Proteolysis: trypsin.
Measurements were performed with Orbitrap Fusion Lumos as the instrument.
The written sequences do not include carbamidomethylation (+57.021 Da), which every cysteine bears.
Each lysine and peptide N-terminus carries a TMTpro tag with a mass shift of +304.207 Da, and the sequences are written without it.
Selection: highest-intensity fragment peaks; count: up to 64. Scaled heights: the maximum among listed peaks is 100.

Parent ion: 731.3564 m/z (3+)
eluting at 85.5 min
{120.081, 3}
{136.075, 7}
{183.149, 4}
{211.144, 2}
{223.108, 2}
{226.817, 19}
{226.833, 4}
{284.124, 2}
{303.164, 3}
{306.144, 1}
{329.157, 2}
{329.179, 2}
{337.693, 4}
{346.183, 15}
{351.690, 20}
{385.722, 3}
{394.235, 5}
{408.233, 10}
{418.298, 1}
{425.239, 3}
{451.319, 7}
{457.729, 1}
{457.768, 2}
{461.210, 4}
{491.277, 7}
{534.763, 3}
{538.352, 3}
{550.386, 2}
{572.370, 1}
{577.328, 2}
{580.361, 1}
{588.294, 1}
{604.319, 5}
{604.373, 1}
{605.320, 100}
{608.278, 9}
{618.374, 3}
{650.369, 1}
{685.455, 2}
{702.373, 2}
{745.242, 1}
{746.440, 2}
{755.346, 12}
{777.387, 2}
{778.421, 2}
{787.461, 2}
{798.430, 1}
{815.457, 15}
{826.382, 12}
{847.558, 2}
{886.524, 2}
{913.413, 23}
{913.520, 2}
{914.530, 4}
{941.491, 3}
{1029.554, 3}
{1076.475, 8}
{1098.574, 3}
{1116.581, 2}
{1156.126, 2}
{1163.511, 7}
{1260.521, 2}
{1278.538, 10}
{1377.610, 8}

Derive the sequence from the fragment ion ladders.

The precursor ion (m/z 731.3564, charge 3+) has a neutral mass of 2191.047 Da.

For the y series, read from the C-terminus and start from water plus a proton (19.018):
y? 346.183: +327.165 = a gap of unknown composition
y? 461.210: +115.027 = D
y? 608.278: +147.068 = F
y? 755.346: +147.068 = F
y? 826.382: +71.036 = A
y? 913.413: +87.031 = S
y? 1076.475: +163.062 = Y
y? 1163.511: +87.036 = S
y? 1278.538: +115.027 = D
y? 1377.610: +99.072 = V
Mass difference, last y ion to MH+: 814.44 = a gap of unknown composition

Here is the b series, read from the N-terminus and starting from a proton (1.007):
b? 491.277: +490.270 = tentatively W, or A + D, or E + G, after taking off the terminal +304.21, order unknown
b? 605.320: +114.043 = N
b? 702.373: +97.053 = P
b? 815.457: +113.084 = L/I
b? 914.530: +99.073 = V
b? 1029.554: +115.024 = D
b? 1116.581: +87.027 = S

These steps get as far as {490.270}NPLVDSYSAFFD{327.165}, leaving the gaps open. Read L as L or I.

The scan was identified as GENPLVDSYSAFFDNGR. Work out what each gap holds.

490.270 Da is [TMTpro]-GE, whose residues add up to 490.271.
327.165 Da is NGR, whose residues add up to 327.166.
Peptide mass: 2191.051 Da (calculated).

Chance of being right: 99%
Peak labels:
| m/z | ion |
|---|---|
| 605.320 | b3 |
| 913.413 | y8 |
| 346.183 | y3 |
| 815.457 | b5 |
| 755.346 | y6 |
| 826.382 | y7 |
| 1278.538 | y11 |
| 608.278 | y5 |
| 1076.475 | y9 |
| 1377.610 | y12 |
| 491.277 | b2 |
| 1163.511 | y10 |
| 136.075 | immonium Y |
| 461.210 | y4 |
| 183.149 | int(PL-CO) |
| 914.530 | b6 |
| 1098.574 | b8-H2O |
| 425.239 | int(PLVD) |
| 120.081 | immonium F |
| 1029.554 | b7 |
| 787.461 | a5 |
| 1260.521 | y11-H2O |
| 329.157 | y3-NH3 |
| 702.373 | b4 |
| 577.328 | a3 |
| 1116.581 | b8 |
| 211.144 | int(PL) |
| 886.524 | a6 |
| 798.430 | b5-NH3 |
| 306.144 | int(SAF) |
| 588.294 | b3-NH3 |